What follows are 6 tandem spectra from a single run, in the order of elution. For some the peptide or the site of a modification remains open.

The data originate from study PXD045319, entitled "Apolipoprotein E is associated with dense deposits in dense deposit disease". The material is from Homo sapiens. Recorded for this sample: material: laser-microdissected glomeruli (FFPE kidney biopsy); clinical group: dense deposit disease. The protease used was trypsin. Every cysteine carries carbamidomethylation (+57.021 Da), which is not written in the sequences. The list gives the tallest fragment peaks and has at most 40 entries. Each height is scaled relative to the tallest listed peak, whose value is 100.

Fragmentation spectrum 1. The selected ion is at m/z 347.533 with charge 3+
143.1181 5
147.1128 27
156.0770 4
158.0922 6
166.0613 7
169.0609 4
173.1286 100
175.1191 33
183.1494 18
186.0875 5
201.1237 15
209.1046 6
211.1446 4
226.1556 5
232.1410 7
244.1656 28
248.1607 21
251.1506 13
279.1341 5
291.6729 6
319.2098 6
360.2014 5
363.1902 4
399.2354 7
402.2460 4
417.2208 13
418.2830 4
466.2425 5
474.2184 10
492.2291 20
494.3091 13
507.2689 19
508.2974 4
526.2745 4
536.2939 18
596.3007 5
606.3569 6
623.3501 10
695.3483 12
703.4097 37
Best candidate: RIEHLGSTK
Match confidence: 65%
Close rivals: anything else, probability 35%
Marked peaks:
143.1181 5 n/a
147.1128 27 y1
156.0770 4 n/a
158.0922 6 n/a
166.0613 7 n/a
169.0609 4 n/a
173.1286 100 n/a
175.1191 33 n/a
183.1494 18 n/a
186.0875 5 n/a
201.1237 15 n/a
209.1046 6 n/a
211.1446 4 n/a
226.1556 5 n/a
232.1410 7 n/a
244.1656 28 n/a
248.1607 21 y2
251.1506 13 n/a
279.1341 5 n/a
291.6729 6 n/a
319.2098 6 n/a
360.2014 5 n/a
363.1902 4 n/a
399.2354 7 b3
402.2460 4 n/a
417.2208 13 n/a
418.2830 4 n/a
466.2425 5 n/a
474.2184 10 n/a
492.2291 20 n/a
494.3091 13 n/a
507.2689 19 n/a
508.2974 4 a4
526.2745 4 n/a
536.2939 18 b4
596.3007 5 n/a
606.3569 6 n/a
623.3501 10 n/a
695.3483 12 n/a
703.4097 37 n/a

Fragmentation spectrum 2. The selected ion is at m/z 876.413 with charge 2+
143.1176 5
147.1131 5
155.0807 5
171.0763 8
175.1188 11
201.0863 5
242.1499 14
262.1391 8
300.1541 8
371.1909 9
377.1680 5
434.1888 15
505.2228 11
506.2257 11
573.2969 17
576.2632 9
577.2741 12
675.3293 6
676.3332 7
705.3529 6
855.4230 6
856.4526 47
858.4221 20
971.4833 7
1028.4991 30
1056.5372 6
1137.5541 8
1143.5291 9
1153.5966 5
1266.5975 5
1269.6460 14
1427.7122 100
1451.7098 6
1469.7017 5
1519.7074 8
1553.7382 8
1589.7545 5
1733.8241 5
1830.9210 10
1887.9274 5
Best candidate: ASAQQENSSTCIGSAIK
Match confidence: 60%
Close rivals: anything else, probability 40%
Marked peaks:
143.1176 5 n/a
147.1131 5 y1
155.0807 5 n/a
171.0763 8 n/a
175.1188 11 n/a
201.0863 5 n/a
242.1499 14 n/a
262.1391 8 n/a
300.1541 8 n/a
371.1909 9 n/a
377.1680 5 n/a
434.1888 15 n/a
505.2228 11 n/a
506.2257 11 n/a
573.2969 17 n/a
576.2632 9 n/a
577.2741 12 n/a
675.3293 6 n/a
676.3332 7 n/a
705.3529 6 n/a
855.4230 6 n/a
856.4526 47 n/a
858.4221 20 n/a
971.4833 7 n/a
1028.4991 30 n/a
1056.5372 6 n/a
1137.5541 8 y11
1143.5291 9 n/a
1153.5966 5 n/a
1266.5975 5 y12
1269.6460 14 n/a
1427.7122 100 n/a
1451.7098 6 n/a
1469.7017 5 n/a
1519.7074 8 n/a
1553.7382 8 n/a
1589.7545 5 n/a
1733.8241 5 n/a
1830.9210 10 n/a
1887.9274 5 n/a

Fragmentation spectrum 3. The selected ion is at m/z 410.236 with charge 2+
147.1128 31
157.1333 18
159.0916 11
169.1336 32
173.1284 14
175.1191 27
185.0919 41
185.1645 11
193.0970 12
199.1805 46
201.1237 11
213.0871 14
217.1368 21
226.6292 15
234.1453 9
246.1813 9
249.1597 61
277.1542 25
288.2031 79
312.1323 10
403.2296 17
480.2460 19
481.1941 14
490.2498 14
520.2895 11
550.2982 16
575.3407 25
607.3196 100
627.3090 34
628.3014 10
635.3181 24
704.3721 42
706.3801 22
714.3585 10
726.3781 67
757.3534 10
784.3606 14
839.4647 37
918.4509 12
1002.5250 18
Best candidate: LMVELSK
Match confidence: 60%
Close rivals: anything else, probability 40%
Marked peaks:
147.1128 31 y1
157.1333 18 n/a
159.0916 11 n/a
169.1336 32 n/a
173.1284 14 n/a
175.1191 27 n/a
185.0919 41 n/a
185.1645 11 n/a
193.0970 12 n/a
199.1805 46 n/a
201.1237 11 n/a
213.0871 14 n/a
217.1368 21 a2
226.6292 15 n/a
234.1453 9 y2
246.1813 9 n/a
249.1597 61 n/a
277.1542 25 n/a
288.2031 79 n/a
312.1323 10 n/a
403.2296 17 n/a
480.2460 19 n/a
481.1941 14 n/a
490.2498 14 n/a
520.2895 11 n/a
550.2982 16 n/a
575.3407 25 y5
607.3196 100 n/a
627.3090 34 n/a
628.3014 10 n/a
635.3181 24 n/a
704.3721 42 n/a
706.3801 22 y6
714.3585 10 n/a
726.3781 67 n/a
757.3534 10 n/a
784.3606 14 n/a
839.4647 37 n/a
918.4509 12 n/a
1002.5250 18 n/a
Probably mixed in: DPGFDLR, 2+, precursor 410.20. Ions: y1 175.1191, b2 213.0871, y2 288.2031, y3 403.2296, y4 550.2982, y5 607.3196, y6 704.3721

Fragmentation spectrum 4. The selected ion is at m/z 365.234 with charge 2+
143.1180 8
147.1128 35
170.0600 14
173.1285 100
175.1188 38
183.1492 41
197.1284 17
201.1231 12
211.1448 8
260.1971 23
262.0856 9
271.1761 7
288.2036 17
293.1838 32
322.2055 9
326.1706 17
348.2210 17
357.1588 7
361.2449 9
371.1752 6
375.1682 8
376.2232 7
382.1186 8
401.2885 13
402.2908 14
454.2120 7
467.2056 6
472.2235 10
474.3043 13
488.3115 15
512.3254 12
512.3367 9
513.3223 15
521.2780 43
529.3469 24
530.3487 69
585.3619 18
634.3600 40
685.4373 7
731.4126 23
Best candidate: TVGALLR
Match confidence: 45%
Close rivals: anything else, probability 55%
Marked peaks:
143.1180 8 n/a
147.1128 35 n/a
170.0600 14 n/a
173.1285 100 a2
175.1188 38 y1
183.1492 41 n/a
197.1284 17 n/a
201.1231 12 b2
211.1448 8 n/a
260.1971 23 n/a
262.0856 9 n/a
271.1761 7 y2-NH3
288.2036 17 y2
293.1838 32 n/a
322.2055 9 n/a
326.1706 17 n/a
348.2210 17 n/a
357.1588 7 n/a
361.2449 9 n/a
371.1752 6 n/a
375.1682 8 n/a
376.2232 7 n/a
382.1186 8 n/a
401.2885 13 y3
402.2908 14 n/a
454.2120 7 n/a
467.2056 6 n/a
472.2235 10 n/a
474.3043 13 n/a
488.3115 15 n/a
512.3254 12 y5-NH3
512.3367 9 n/a
513.3223 15 n/a
521.2780 43 n/a
529.3469 24 y5
530.3487 69 n/a
585.3619 18 n/a
634.3600 40 n/a
685.4373 7 n/a
731.4126 23 n/a

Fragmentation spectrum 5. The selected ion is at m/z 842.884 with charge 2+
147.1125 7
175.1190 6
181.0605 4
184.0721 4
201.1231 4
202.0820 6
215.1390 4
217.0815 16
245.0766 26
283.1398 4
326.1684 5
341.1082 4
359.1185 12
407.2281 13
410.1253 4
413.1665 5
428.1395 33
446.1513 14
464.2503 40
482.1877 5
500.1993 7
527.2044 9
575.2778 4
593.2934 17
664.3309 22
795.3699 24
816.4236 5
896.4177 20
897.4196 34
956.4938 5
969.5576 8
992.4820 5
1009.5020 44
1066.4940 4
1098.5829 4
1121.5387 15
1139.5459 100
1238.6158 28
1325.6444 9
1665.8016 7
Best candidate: unassigned
A peptide near this m/z would explain some peaks: DENSVELTMAEGPYK, 2+, precursor 841.88. Ions: y1 147.1125, b2 245.0766, b3 359.1185, y3 407.2281, b4 446.1513, y4 464.2503, y5 593.2934, y6 664.3309, y7 795.3699, y8 896.4177, y9 1009.5020

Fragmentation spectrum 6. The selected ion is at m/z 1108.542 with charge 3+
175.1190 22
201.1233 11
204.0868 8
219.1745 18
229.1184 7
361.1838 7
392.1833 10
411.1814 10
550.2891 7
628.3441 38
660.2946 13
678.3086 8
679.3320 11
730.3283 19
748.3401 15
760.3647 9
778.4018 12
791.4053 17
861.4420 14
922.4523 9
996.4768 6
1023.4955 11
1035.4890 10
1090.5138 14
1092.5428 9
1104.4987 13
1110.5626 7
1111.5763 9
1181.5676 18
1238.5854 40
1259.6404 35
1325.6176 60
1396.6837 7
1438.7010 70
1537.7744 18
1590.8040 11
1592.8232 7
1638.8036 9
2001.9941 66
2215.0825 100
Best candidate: unidentified